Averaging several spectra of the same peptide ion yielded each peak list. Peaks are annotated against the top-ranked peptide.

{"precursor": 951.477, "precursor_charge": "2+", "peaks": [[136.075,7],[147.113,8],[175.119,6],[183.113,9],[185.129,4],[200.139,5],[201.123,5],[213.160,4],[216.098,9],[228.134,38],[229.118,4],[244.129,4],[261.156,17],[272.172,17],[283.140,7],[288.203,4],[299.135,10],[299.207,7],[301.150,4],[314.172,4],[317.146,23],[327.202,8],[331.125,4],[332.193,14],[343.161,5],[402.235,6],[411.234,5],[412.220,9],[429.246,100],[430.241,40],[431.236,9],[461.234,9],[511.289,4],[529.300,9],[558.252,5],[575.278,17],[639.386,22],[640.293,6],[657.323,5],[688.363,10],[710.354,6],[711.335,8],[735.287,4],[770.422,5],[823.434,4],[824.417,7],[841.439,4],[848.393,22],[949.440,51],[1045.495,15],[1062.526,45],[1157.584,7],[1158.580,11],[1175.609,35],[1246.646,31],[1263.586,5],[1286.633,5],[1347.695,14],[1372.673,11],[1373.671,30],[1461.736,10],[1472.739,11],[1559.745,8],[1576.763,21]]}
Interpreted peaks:
147.113: y1 +K
261.156: y2 +N
332.193: y3 +A
429.246: y4 +P
639.386: y6 +PI
770.422: y7 +M
1045.495: y9 +C[+57.0215]N[+0.9840]
1158.580: y10 +I
1286.633: y11 +Q
1373.671: y12 +S
1472.739: y13 +V
317.146: b3 +TSQ
430.241: b4 +L
529.300: b5 +V
1263.586: b11
244.129: y2-NH3
411.234: y4-H2O
299.135: b3-H2O
412.220: b4-H2O
511.289: b5-H2O
402.235: a4
213.160: int(LV)
216.098: int(SQ)
283.140: int(PAN)
Top candidate: TSQLVSQIC[+57.0215]N[+0.9840]MPIPANK, probability 0.99
Chemical formula: C80H136N22O27S2; Matched intensity: 44%; Bonds covered: 12 of 16; Protein's organism: Escherichia coli

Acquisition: This one is from Escherichia coli. Fragmentation used: HCD.